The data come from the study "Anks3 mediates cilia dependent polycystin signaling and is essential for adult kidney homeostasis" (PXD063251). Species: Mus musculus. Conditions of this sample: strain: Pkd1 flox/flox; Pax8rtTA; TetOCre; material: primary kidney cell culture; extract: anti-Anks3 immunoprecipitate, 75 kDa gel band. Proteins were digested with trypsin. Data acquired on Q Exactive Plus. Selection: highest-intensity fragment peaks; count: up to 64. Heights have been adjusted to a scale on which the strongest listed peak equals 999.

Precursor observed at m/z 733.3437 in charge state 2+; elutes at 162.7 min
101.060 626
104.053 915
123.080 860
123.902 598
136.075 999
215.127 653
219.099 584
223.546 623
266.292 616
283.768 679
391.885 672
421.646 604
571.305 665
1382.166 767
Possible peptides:
1) RWLDGASFDNER (confidence 60%)
2) something unlisted (confidence 40%)
Peak annotations:
101.060 626 ?
104.053 915 ?
123.080 860 ?
123.902 598 ?
136.075 999 ?
215.127 653 ?
219.099 584 ?
223.546 623 ?
266.292 616 ?
283.768 679 ?
391.885 672 ?
421.646 604 ?
571.305 665 b4
1382.166 767 ?